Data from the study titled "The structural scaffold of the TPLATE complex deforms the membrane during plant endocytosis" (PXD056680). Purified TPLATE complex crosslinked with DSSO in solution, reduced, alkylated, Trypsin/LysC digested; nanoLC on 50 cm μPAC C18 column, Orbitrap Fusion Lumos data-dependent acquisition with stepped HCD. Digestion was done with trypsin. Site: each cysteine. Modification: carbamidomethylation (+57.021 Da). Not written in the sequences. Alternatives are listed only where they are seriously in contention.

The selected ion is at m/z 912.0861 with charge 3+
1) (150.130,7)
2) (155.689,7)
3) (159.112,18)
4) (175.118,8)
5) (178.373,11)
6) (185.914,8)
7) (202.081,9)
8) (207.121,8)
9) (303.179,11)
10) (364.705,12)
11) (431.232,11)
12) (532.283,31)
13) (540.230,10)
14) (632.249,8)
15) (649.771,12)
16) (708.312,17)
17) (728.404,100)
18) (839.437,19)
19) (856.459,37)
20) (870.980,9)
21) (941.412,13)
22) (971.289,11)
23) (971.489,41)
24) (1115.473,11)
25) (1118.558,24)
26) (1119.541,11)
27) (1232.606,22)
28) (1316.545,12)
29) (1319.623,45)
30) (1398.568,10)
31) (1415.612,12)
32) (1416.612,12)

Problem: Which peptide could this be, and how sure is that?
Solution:
- SVSGHGTSNNSSSNVSNFDQPVTQQR [99%]

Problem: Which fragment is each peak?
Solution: [(728.404, "y6+"), (1319.623, "y11+"), (971.489, "y8+"), (856.459, "y7+"), (532.283, "y4+"), (1118.558, "y9+"), (1232.606, "y10+"), (839.437, "y7-NH3+"), (159.112, "a2+"), (708.312, "b15++"), (941.412, "b10+"), (364.705, "y6++"), (1416.612, "b15+ 13C"), (1316.545, "b14+"), (649.771, "b14-H2O++"), (1415.612, "b15+"), (431.232, "y3+"), (303.179, "y2+"), (1115.473, "b12+"), (1398.568, "b15-NH3+"), (202.081, "SN internal"), (175.118, "y1+")]

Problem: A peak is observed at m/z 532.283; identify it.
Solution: Identity of m/z 532.283: y4+ - the last 4 residues (TQQR), charge 1+.

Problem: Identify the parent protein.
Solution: RAF-like serine/threonine-protein kinase 24 (RAF24, O64768), residues 657 to 682; the same sequence is also encoded elsewhere (other genes: 3).